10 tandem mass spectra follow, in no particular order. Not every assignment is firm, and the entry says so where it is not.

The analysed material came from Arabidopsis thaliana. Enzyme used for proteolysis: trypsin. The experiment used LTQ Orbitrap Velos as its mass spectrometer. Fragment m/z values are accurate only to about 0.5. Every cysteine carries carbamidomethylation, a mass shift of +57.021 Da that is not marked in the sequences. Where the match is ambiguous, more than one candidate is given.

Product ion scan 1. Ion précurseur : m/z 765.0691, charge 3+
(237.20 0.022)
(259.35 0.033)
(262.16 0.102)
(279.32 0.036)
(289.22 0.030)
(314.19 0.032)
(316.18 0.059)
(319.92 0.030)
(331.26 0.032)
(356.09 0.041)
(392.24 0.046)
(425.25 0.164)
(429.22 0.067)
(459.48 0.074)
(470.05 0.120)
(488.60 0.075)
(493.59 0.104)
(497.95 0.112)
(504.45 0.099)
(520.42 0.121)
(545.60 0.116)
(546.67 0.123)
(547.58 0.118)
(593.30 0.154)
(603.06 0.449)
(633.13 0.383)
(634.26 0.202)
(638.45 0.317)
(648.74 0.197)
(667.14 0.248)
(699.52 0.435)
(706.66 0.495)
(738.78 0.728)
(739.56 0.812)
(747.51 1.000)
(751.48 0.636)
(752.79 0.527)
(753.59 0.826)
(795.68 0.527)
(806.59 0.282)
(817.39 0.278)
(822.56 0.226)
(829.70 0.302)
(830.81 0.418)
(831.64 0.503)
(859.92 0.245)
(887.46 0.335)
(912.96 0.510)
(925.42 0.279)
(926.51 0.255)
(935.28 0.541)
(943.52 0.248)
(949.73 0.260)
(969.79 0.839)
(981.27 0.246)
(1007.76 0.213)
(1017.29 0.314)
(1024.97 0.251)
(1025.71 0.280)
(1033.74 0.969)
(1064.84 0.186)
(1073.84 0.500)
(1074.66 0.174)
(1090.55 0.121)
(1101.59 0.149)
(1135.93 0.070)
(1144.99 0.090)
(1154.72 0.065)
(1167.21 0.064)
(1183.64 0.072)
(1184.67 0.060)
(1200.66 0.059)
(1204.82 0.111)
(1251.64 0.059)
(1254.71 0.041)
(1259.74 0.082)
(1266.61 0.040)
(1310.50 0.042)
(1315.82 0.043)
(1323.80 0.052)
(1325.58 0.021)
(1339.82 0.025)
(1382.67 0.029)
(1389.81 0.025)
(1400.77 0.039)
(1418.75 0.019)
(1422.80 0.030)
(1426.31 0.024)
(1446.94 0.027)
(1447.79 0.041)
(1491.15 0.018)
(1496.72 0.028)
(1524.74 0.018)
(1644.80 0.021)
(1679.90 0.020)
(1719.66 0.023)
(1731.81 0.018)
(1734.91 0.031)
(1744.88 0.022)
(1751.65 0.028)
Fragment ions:
- 1033.74: y19^2
- 969.79: y18^2
- 738.78: y14^2
- 751.48: y6
- 935.28: b18^2
- 795.68: y15^2
- 912.96: y17^2
- 603.06: y11^2
- 830.81: y16^2
- 633.13: b5
- 638.45: y5
- 817.39: b7
- 943.52: b9-18
- 667.14: y12^2
- 822.56: y7
- 1007.76: b19-18^2
- 634.26: b5 isotope
- 425.25: y3
- 1090.55: y10-17
- 470.05: b4
- 545.60: b10^2 or y10-18^2
- 497.95: y9^2
- 1204.82: y11
- 262.16: y2
- 1315.82: y12-17
- 356.09: b3
- 1400.77: b13
- 319.92: y5^2
- 1382.67: b13-18
ID: [Acetyl]-NAQNYAIGSKPLTAALNVYSR
ID confidence: 90%
Other candidates: none
Mods: acetylation on the N-terminus; Molecular formula: C101H161N29O32; Calculated mass: 2292.1862 Da

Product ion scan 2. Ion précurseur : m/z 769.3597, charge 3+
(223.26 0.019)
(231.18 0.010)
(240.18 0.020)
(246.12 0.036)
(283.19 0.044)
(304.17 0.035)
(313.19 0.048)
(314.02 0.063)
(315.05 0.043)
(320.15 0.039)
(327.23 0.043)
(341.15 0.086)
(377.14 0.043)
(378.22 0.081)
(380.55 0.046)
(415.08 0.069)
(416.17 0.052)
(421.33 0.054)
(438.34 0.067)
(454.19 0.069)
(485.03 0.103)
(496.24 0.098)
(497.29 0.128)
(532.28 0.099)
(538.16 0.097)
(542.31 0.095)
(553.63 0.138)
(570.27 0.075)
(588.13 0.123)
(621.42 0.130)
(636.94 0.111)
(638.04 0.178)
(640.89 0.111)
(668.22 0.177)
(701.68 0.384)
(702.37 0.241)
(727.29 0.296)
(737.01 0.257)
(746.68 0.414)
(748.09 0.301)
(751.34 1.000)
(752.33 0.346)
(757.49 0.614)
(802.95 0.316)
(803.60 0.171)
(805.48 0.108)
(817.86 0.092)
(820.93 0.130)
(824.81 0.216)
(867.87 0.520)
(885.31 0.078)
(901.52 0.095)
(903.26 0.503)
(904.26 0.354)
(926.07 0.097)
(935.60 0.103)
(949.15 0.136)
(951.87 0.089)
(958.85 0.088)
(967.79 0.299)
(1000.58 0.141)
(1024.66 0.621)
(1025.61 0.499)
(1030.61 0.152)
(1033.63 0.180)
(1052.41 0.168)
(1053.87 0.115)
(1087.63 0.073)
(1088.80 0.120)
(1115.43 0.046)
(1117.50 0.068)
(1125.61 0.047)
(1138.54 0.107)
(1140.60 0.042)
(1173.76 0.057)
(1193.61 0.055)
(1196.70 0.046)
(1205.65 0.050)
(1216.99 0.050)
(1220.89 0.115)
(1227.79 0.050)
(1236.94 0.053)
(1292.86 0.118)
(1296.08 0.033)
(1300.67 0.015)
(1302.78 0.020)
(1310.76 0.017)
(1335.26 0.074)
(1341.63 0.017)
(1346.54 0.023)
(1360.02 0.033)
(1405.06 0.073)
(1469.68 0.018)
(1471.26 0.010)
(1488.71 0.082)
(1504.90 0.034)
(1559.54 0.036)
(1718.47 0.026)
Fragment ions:
- 1024.66: y18^2
- 867.87: y15^2
- 903.26: y16^2
- 746.68: y13^2
- 701.68: b12^2
- 802.95: y14^2
- 967.79: y17^2
- 1033.63: y9
- 803.60: y7
- 1030.61: b18^2
- 1088.80: y19^2
- 636.94: b11^2
- 901.52: b16^2
- 1125.61: b10-18
- 246.12: y2
- 240.18: b2-18
ID: EKNEAELAEEEETNKGEEVK as its M+1 isotope
ID confidence: 98%
Other candidates: none
Mods: none; Molecular formula: C94H153N25O42; Calculated mass: 2304.0605 Da

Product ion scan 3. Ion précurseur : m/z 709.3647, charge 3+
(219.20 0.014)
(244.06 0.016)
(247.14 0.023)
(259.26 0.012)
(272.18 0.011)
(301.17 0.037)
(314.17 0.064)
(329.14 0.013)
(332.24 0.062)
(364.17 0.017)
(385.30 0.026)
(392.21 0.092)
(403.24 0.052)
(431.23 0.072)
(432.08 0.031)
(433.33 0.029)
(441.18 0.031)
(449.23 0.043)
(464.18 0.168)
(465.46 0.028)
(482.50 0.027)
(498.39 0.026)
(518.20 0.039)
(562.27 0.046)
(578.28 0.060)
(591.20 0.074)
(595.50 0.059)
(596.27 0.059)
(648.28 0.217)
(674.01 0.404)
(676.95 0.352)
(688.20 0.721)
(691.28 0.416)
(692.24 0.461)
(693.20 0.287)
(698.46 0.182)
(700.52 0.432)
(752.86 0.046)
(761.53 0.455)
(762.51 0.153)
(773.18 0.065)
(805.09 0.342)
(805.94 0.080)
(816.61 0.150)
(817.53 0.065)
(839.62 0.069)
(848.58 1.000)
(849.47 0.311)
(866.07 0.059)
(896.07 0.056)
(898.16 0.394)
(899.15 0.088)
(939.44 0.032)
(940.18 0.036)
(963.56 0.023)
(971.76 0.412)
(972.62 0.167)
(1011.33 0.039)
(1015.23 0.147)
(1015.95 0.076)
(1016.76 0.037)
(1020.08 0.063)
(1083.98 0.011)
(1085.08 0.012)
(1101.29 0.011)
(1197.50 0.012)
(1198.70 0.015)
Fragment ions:
- 848.58: y16^2
- 688.20: y5
- 761.53: y14^2
- 971.76: y18^2
- 898.16: y17^2
- 805.09: y15^2
- 648.28: y18^3 or b13^2
- 464.18: b9^2
- 1015.23: y19^2
- 431.23: b4
- 314.17: b3-18
- 332.24: b3
- 403.24: a4
- 518.20: b5
- 465.46: y8^2
- 385.30: y3
- 1197.50: b12
ID: PSFVSSPHSTGIPGSM[Oxidation]RPLR
ID confidence: 85%
Other candidates: PSFVSSPHSTGIP[Oxidation]GSMRPLR, probability 10%
The doubt is over which residue is modified.
Mods: oxidation on M16; Molecular formula: C92H148N28O28S; Calculated mass: 2125.0739 Da

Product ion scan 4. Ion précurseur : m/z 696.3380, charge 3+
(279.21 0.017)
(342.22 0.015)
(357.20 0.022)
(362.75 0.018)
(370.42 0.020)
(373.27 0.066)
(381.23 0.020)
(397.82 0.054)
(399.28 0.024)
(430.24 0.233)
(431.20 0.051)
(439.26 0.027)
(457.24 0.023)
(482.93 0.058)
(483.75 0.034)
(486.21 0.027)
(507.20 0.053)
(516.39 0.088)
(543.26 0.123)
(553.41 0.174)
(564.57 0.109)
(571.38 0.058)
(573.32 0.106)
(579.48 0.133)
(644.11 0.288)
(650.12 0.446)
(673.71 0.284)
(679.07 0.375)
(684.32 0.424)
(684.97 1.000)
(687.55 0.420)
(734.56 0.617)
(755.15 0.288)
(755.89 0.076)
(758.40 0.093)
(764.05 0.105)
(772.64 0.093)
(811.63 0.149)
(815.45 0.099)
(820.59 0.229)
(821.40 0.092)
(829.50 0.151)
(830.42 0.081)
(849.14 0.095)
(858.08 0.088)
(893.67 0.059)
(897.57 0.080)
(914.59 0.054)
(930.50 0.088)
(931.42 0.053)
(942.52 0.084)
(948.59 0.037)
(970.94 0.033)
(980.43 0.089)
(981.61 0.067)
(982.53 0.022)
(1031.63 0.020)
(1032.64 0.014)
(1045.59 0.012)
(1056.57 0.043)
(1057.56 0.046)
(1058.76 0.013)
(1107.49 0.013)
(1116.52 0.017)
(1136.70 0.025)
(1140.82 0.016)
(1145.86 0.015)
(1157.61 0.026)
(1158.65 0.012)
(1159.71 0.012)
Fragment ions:
- 684.97: b14-18^2
- 684.32: y7-17
- 430.24: y4
- 820.59: b17-18^2
- 829.50: b17^2 or b8
- 579.48: b11^2
- 543.26: y5
- 573.32: y12^2
- 764.05: b16-18^2
- 815.45: y9
- 849.14: b18-18^2
- 758.40: y8
- 980.43: y20^2
- 858.08: b18^2
- 516.39: y11^2
- 930.50: y10
- 942.52: b9
- 897.57: b19-18^2
- 373.27: y3
- 931.42: y10 isotope
- 431.20: y4 isotope
- 1056.57: b10
- 970.94: y20-18^2
- 486.21: b4
- 1157.61: b11
- 357.20: b3
- 1158.65: b11 isotope
ID: KLDENGN[Deamidated]GLNTN[Deamidated]GGGTIGPTR
ID confidence: 50%
Other candidates: KLDEN[Deamidated]GNGLNTN[Deamidated]GGGTIGPTR, probability 40%
The doubt is over which residue is modified.

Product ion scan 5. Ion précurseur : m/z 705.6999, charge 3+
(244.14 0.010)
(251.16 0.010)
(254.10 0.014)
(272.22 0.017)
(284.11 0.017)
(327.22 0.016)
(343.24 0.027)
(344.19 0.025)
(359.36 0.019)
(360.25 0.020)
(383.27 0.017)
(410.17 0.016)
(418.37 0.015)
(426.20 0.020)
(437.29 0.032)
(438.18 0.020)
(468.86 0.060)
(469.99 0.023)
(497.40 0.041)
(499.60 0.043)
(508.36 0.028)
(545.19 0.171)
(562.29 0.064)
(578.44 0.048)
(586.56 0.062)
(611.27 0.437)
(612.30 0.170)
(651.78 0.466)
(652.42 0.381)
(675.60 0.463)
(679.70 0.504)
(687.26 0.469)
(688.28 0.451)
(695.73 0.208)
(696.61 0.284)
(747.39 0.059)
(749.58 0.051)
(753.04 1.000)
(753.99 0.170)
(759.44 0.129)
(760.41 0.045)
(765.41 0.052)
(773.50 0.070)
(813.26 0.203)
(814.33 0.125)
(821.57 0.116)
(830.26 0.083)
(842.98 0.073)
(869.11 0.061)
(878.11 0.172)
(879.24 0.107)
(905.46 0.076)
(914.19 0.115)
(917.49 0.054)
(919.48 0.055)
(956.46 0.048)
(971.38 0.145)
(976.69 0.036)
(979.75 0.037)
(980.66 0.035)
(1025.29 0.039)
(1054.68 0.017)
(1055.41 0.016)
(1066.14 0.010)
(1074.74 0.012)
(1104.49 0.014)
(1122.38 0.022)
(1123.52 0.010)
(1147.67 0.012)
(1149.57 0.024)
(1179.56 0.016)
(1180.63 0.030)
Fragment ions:
- 753.04: b15^2
- 651.78: b13^2
- 611.27: y4
- 695.73: b14^2
- 813.26: y6
- 878.11: b17^2 or y15-18^2
- 612.30: y4 isotope
- 971.38: b18^2
- 814.33: y6 isotope
- 821.57: b16^2
- 773.50: y13^2
- 468.86: b9^2
- 919.48: b9-17
- 497.40: b10^2
- 1025.29: y8
- 1122.38: y9
- 1179.56: y10
- 1123.52: y9 isotope
ID: GS[Formyl]VAARPIRGPPDSDHIWR
ID confidence: 50%
Other candidates: [Formyl]-GSVAARPIRGPPDSDHIWR, probability 30%; something unlisted, probability 20%
The doubt is over which residue is modified.

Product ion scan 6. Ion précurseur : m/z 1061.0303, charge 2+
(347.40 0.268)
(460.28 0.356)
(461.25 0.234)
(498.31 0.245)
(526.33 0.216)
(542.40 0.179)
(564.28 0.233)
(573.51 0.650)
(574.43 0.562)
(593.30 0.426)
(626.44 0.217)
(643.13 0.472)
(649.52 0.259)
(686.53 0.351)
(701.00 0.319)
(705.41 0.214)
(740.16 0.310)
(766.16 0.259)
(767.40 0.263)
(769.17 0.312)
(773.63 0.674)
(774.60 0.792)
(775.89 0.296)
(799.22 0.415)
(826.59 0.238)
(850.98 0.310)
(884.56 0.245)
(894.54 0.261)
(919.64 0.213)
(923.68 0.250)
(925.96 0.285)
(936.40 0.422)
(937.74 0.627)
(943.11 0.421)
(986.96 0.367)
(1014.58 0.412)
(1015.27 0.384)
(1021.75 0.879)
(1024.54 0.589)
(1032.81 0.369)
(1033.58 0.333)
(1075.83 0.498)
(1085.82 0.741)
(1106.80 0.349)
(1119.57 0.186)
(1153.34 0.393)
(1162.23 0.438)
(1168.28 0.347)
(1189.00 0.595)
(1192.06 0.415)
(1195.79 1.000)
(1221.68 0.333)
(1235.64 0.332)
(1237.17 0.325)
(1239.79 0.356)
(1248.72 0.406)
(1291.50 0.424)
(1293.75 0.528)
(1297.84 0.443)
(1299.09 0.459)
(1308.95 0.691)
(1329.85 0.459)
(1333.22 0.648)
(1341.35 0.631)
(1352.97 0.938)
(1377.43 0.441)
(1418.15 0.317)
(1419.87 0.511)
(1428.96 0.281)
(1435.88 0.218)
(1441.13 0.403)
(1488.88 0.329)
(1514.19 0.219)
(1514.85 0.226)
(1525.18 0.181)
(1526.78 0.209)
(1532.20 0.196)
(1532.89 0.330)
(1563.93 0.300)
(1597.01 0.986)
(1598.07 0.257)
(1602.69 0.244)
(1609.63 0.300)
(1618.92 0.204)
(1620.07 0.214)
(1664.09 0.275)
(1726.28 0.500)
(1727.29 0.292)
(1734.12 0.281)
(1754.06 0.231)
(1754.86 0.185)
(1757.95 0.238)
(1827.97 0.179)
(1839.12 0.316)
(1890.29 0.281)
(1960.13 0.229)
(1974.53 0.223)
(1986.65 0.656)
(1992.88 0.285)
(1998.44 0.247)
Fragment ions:
- 773.63: y7
- 573.51: y5
- 936.40: y8
- 460.28: y4
- 686.53: y6
- 347.40: y3
- 498.31: a4
- 1757.95: b14-17
- 1435.88: y12
- 526.33: b4
- 919.64: y15^2 or y8-17
ID: [Delta:H(2)C(2)]-QEIECQNQEYSLLLSIK
ID confidence: 35%
Other candidates: something unlisted, probability 65%

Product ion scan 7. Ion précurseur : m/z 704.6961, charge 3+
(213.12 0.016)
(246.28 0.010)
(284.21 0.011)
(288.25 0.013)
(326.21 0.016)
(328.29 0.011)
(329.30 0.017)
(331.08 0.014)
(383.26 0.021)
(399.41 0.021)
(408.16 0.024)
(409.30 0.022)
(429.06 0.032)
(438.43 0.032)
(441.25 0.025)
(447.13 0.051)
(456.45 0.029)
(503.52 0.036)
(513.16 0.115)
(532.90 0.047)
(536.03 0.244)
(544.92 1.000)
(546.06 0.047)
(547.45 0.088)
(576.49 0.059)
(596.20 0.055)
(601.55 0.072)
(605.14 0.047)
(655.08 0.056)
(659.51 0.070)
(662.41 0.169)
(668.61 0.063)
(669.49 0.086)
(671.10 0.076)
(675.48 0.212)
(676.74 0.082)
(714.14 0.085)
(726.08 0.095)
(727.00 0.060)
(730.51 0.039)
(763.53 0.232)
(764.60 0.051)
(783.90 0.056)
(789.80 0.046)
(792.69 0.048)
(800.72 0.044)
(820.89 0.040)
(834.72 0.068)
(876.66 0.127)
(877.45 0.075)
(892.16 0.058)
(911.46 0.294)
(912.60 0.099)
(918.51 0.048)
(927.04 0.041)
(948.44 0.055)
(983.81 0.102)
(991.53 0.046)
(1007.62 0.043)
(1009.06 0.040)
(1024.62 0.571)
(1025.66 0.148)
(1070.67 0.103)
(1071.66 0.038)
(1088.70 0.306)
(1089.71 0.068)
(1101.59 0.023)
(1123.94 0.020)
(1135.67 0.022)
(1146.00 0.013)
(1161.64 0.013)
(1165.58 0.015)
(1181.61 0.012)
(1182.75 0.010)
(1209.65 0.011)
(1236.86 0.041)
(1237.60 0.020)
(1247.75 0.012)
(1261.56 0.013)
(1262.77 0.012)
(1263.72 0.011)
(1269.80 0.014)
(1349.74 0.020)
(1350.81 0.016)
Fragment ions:
- 544.92: y10^2
- 1024.62: b8
- 1088.70: y10
- 911.46: b7
- 536.03: y10-18^2
- 763.53: y7
- 675.48: b11^2
- 662.41: y6
- 1025.66: b8 isotope
- 876.66: y8
- 513.16: b8^2
- 1070.67: y10-18
- 983.81: b17^2
- 912.60: b7 isotope
- 726.08: b12^2
- 547.45: y5
- 601.55: y11^2
- 1089.71: y10 isotope
- 764.60: y7 isotope
- 991.53: y9
- 1007.62: b8-17
- 1236.86: b10
- 730.51: b6-18
- 456.45: b7^2
ID: [Acetyl]-KFETLSYLPDLTDSELAK
ID confidence: 75%
Other candidates: K[Acetyl]FETLSYLPDLTDSELAK, probability 5%; something unlisted, probability 20%
The doubt is over which residue is modified.

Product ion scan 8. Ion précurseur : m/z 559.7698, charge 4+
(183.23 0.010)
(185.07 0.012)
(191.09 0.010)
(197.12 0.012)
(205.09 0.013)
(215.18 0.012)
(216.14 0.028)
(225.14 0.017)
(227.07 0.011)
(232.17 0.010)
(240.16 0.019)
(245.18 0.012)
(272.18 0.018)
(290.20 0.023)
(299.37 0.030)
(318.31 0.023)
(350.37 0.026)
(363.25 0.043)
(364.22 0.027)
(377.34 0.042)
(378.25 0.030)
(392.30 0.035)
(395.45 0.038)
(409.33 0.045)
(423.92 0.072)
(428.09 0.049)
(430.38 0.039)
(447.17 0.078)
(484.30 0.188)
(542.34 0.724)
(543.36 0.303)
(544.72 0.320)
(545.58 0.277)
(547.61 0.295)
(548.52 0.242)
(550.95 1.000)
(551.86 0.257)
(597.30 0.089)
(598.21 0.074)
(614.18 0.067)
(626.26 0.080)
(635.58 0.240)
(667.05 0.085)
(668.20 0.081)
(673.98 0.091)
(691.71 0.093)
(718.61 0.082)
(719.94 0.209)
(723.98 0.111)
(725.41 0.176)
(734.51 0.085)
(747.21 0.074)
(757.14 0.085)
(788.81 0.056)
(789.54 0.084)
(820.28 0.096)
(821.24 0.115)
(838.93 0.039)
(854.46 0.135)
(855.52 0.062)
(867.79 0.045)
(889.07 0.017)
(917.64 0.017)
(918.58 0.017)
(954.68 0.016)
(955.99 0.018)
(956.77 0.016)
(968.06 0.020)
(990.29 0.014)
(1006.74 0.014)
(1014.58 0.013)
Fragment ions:
- 542.34: b5-17
- 543.36: b5-17 isotope
- 635.58: b11^2
- 484.30: y4
- 725.41: y6
- 854.46: y7
- 820.28: b14^2
- 691.71: b12^2
- 597.30: y5
- 626.26: b11-18^2
- 855.52: y7 isotope
- 788.81: y13^2
- 363.25: y6^2
- 395.45: b7^2
- 299.37: y5^2
- 216.14: b2
ID: SKELTTEIDNNIEQISSYK + an aluminium ion in place of three protons (+23.958 Da) (site open)
ID confidence: 90%
Other candidates: none

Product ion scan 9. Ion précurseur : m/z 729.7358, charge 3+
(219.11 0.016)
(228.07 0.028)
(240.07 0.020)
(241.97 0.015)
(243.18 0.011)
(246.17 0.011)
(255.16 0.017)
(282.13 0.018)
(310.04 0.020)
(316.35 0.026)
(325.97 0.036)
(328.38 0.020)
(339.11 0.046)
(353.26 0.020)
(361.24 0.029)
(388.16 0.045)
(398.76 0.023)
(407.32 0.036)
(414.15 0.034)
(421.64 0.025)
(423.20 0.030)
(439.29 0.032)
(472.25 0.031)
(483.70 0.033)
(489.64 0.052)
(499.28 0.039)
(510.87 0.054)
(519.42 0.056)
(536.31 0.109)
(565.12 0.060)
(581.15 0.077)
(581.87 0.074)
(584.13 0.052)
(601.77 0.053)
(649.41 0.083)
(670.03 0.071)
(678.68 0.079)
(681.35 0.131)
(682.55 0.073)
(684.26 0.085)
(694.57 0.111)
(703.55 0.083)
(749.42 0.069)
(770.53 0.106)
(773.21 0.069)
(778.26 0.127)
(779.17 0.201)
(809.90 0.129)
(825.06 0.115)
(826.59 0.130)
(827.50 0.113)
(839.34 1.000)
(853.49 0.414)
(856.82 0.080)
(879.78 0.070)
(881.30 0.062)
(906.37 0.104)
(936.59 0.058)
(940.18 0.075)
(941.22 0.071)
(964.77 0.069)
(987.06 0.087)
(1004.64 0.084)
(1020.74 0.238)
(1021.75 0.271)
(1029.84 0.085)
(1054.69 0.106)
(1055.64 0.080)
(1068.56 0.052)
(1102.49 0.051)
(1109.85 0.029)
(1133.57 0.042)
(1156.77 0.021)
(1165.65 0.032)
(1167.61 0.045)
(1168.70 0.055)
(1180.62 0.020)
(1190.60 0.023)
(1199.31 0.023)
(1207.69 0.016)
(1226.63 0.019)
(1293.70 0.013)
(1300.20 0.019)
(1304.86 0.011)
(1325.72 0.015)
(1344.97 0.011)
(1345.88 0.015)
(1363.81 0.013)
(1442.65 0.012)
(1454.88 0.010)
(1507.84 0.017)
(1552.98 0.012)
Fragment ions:
- 1020.74: y8
- 681.35: y11^2
- 826.59: b14^2 or b7
- 778.26: y6
- 536.31: y4
- 1054.69: b9
- 906.37: y7
- 649.41: y5
- 1055.64: b9 isotope
- 964.77: b16^2
- 510.87: y8^2
- 1167.61: b10
- 1133.57: y9
- 407.32: y3
ID: [Acetyl]-VELQSKVDLLNQEIEFLK
ID confidence: 65%
Other candidates: VELQSK[Acetyl]VDLLNQEIEFLK, probability 25%
The doubt is over which residue is modified.

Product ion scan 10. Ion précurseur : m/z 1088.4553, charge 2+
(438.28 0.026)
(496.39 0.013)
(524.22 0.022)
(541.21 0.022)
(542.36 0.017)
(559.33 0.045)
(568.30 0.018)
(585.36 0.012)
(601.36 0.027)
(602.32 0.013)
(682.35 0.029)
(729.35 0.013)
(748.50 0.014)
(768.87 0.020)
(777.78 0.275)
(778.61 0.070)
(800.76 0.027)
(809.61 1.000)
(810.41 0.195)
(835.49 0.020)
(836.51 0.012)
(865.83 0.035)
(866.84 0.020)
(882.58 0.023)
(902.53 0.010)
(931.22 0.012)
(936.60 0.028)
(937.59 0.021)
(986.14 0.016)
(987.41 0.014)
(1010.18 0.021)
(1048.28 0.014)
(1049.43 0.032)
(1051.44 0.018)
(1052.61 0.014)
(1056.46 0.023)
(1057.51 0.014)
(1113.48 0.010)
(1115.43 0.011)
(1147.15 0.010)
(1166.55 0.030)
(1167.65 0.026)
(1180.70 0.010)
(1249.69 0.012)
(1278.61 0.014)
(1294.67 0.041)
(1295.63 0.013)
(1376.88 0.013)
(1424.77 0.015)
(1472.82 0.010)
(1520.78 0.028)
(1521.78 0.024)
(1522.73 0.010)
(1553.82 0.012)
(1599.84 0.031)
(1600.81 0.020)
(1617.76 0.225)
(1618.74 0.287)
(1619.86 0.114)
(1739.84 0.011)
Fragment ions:
- 809.61: y14^2
- 1617.76: y14
- 559.33: b5
- 1294.67: y11
- 865.83: y15^2
- 1599.84: y14-18
- 1166.55: y10
- 936.60: y8
- 1520.78: y13
- 601.36: y5
- 1167.65: y10 isotope
- 438.28: y4
- 1521.78: y13 isotope
- 882.58: b8
- 541.21: b5-18
- 937.59: y8 isotope
- 835.49: y7
- 602.32: y5 isotope
- 1295.63: y11 isotope
- 836.51: y7 isotope
ID: SNDELPPEQDDTSFYSGM[Oxidation]K
ID confidence: 99%
Other candidates: none
Mods: oxidation on M18; Molecular formula: C91H134N22O38S; Calculated mass: 2174.8950 Da